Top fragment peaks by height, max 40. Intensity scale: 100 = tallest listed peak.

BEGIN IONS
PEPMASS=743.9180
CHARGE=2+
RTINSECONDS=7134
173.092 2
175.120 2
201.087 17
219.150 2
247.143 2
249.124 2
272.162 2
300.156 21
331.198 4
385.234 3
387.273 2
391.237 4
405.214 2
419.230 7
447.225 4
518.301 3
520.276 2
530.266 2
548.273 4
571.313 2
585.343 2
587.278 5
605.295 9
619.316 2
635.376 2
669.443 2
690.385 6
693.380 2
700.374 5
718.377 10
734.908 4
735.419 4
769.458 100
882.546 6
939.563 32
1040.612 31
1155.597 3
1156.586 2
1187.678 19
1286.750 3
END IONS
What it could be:
1) AEVFTGIPGK[Succinyl]LVR | 90%
Calculated monoisotopic mass: 1485.8191 Da
Precursor mass error: +1.6 ppm
Matched intensity: 91%
Bonds covered: 8 of 12
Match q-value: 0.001
Source protein: ATP synthase subunit beta, mitochondrial (ATP2, P00830)
Protein's organism: Saccharomyces cerevisiae
Order taken from the database: A1-E2, P8-K10, L11-V12
Peak annotations: {"173.092": "a2", "175.120": "y1", "201.087": "b2", "219.150": "VF-CO internal", "247.143": "VF internal", "249.124": "FT internal", "272.162": "a3", "300.156": "b3", "385.234": "y6^2+", "387.273": "y3", "405.214": "VFTG internal", "419.230": "a4", "447.225": "b4", "520.276": "a5", "530.266": "b5-H2O", "548.273": "b5", "585.343": "y10-H2O^2+", "587.278": "b6-H2O", "605.295": "b6", "690.385": "a7", "700.374": "b7-H2O", "718.377": "b7", "734.908": "precursor-H2O^2+", "769.458": "y6", "882.546": "y7", "939.563": "y8", "1040.612": "y9", "1187.678": "y10", "1286.750": "y11"}

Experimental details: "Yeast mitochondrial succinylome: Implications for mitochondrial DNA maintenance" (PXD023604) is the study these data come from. The sample material stems from Saccharomyces cerevisiae. Experimental condition: material: mitochondria (mitoplasts); genotype: wild type; extract: anti-succinyllysine enrichment. Digestion was done with trypsin. Acquisition: HCD on LTQ Orbitrap Elite.